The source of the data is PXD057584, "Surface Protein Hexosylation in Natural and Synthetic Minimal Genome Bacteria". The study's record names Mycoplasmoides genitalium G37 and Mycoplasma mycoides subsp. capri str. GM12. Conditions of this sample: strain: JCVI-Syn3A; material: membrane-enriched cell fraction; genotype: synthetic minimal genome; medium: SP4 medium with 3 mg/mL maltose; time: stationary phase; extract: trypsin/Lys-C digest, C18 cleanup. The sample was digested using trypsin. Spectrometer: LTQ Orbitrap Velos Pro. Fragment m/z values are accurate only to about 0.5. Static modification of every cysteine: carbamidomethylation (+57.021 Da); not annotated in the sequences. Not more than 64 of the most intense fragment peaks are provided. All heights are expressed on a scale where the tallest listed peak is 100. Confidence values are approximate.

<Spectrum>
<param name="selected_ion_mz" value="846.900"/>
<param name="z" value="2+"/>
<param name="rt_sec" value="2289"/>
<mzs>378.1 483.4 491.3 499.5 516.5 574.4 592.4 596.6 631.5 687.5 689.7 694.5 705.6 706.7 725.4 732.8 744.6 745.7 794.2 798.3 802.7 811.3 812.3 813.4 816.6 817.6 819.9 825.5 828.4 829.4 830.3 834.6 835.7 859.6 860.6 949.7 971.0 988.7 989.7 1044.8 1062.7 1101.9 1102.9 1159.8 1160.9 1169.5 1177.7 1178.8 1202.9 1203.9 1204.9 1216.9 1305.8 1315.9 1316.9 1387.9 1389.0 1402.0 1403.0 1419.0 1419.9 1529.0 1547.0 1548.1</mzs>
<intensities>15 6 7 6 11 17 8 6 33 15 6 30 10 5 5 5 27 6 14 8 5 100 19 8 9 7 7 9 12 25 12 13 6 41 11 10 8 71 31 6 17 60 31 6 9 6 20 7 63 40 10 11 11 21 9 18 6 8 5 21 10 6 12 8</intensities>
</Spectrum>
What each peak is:
mz,ion
516.5,y4+
631.5,y5+ +D
744.6,y6+ +L
859.6,y7+ +D
988.7,y8+ +E
1101.9,y9+ +L
1202.9,y10+ +T
1315.9,y11+ +L
378.1,b3+ +CGC
491.3,b4+ +L
592.4,b5+ +T
705.6,b6+ +L
834.6,b7+ +E
949.7,b8+ +D
1062.7,b9+ +L
1177.7,b10+ +D
1305.8,b11+ +Q
1419.0,b12+ +I
1547.0,b13+ +Q
499.5,y4-NH3+
574.4,b5-H2O+
687.5,b6-H2O+
816.6,b7-H2O+
1044.8,b9-H2O+
1159.8,b10-H2O+
1529.0,b13-H2O+
706.7,b6+ M+1
745.7,y6+ M+1
835.7,b7+ M+1
860.6,y7+ M+1
989.7,y8+ M+1
1102.9,y9+ M+1
1178.8,b10+ M+1
1203.9,y10+ M+1
1316.9,y11+ M+1
1419.9,b12+ M+1
1548.1,b13+ M+1
Putative peptide: CGCLTLEDLDQIQK
Certainty: firm, 99%
Molecular formula: C69H117N19O26S2
Intensity explained: 66%
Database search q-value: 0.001
Protein: L-lactate dehydrogenase (ldh, P62054)
Position in protein: 203-216
Observed mass: 1691.785 Da
Order taken from the database: C1-C3